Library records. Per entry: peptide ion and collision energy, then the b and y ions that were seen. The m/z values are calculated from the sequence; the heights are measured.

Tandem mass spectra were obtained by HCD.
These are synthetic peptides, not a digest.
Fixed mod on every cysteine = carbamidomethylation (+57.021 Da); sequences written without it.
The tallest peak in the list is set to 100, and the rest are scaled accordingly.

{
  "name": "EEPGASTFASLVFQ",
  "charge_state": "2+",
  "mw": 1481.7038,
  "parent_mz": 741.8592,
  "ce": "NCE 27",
  "mz": [294.14,147.08,1189.57,1090.51,977.42,819.35,1224.63,393.21,1336.64,259.09,890.39],
  "intensity": [100,60,18,11,8,8,6,6,5,5,4],
  "ion": ["y(2)+","y(1)+","b(12)+","b(11)+","b(10)+","b(8)+","y(12)+","y(3)+","b(13)+","b(2)+","b(9)+"]
}

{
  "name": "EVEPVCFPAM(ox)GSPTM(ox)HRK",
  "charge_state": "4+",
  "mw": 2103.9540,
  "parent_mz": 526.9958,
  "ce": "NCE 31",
  "mz": [622.80,415.53,574.27,538.75,696.33,714.31,465.23,583.27,785.41,554.28,776.35,358.16,229.12,393.21,929.46,147.11,861.38,464.56,455.21,688.36,436.72,872.44,440.27,303.21,587.31,825.88],
  "intensity": [100,47,26,23,19,16,15,15,14,13,13,12,9,8,7,6,5,5,4,4,3,3,3,3,2,2],
  "ion": ["y(11)++","y(11)+++","y(10)++","y(9)++","y(12)++","b(6)+","y(8)++","y(15)+++","y(6)+","b(5)+","y(13)++","b(3)+","b(2)+","y(6)++","y(8)+","y(1)+","b(7)+","y(12)+++","b(4)+","y(5)+","y(7)++","y(7)+","y(3)+","y(2)+","y(4)+","y(14)++"]
}

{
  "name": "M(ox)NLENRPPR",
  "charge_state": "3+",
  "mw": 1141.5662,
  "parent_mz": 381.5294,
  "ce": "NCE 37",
  "mz": [320.19,369.22,175.12,384.71,441.25,272.17,498.27,263.17,185.12,262.09,768.41,639.37,375.17],
  "intensity": [100,86,62,54,30,27,16,12,7,4,3,3,2],
  "ion": ["y(5)++","y(3)+","y(1)+","y(6)++","y(7)++","y(2)+","y(8)++","y(4)++","y(3)++","b(2)+","y(6)+","y(5)+","b(3)+"]
}

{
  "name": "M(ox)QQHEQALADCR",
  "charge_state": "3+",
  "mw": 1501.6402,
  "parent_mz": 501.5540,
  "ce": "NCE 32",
  "mz": [335.15,521.21,634.30,705.33,450.18,399.66,869.36,435.18,550.25,833.39,962.44,798.32,335.63,276.10,541.22,175.12,404.16,317.65,261.11,678.31,271.11,614.28,1099.49,491.72,982.44,417.20,225.59],
  "intensity": [100,74,37,26,23,21,12,11,8,7,5,5,5,5,5,5,4,3,3,1,1,1,1,1,1,1,1],
  "ion": ["y(2)+","y(4)+","y(5)+","y(6)+","y(3)+","b(6)++","b(7)+","b(7)++","y(9)++","y(7)+","y(8)+","b(6)+","b(5)++","b(2)+","b(4)+","y(1)+","b(3)+","y(5)++","y(4)++","y(11)++","b(4)++","y(10)++","y(9)+","b(8)++","b(8)+","y(7)++","y(3)++"]
}

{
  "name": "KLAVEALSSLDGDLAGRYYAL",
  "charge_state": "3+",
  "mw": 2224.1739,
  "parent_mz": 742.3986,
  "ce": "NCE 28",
  "mz": [742.39,813.43,203.14,1012.03,132.10,930.50,1047.55,650.34,725.46,848.97,899.52,812.49,1299.68,926.51,612.37,412.29,1098.56,564.32,706.89,541.33,529.27,1049.05,1213.58,1127.63,313.22],
  "intensity": [100,34,25,25,22,20,18,15,14,11,9,7,7,7,7,6,5,5,5,5,3,3,3,3,2],
  "ion": ["y(6)+","y(7)+","y(2)+","b(19)++","y(1)+","b(18)++","b(20)++","b(13)++","b(7)+","b(17)++","b(9)+","b(8)+","b(13)+","y(8)+","b(6)+","b(4)+","y(10)+","b(11)++","b(14)++","b(5)+","y(4)+","y(20)++","y(11)+","b(11)+","b(3)+"]
}